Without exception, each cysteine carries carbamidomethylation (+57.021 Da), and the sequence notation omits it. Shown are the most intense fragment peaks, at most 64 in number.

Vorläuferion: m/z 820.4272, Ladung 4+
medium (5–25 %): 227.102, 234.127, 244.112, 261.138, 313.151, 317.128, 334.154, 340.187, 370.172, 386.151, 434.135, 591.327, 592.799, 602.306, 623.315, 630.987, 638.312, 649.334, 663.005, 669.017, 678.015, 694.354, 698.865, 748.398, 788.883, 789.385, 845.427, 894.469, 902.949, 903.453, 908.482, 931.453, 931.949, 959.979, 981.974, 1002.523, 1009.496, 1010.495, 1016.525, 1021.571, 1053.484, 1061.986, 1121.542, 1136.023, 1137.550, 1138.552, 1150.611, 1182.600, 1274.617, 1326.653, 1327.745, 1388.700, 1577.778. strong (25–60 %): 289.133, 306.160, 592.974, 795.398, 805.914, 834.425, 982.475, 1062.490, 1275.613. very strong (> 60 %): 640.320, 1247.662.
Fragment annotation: 1247.662 (y11) | 640.320 (b17^3) | 834.425 (b15^2) | 805.914 (b14^2) | 795.398 (y7) | 602.306 (b16^3) | 908.482 (y8) | 903.453 (b16^2+i) | 959.979 (b17^2) | 1021.571 (y9) | 694.354 (y6) | 340.187 (int. IPE) | 678.015 (b18^3) | 902.949 (b16^2) | 1150.611 (y10) | 623.315 (y5) | 649.334 (b11^2) | 748.398 (b13^2) | 698.865 (b12^2) | 1016.525 (b18^2)
Sequences that fit:
- RRVEAFGCHAIVVDGHNIPELLTAFETAR, probability 0.99
Mods: only the fixed ones
Mass error: +0.6 ppm
Observed mass: 3277.680 Da
Stretches of unproven order: R1-I11, F25-R29

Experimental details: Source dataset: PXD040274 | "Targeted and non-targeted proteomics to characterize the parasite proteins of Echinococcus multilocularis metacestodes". The analysed material came from Echinococcus multilocularis. Sample details: material: metacestode vesicle tissue; method: nanoLC C18, Q Exactive, data-dependent label-free. Proteins were cut into peptides with trypsin. Fragmented using HCD.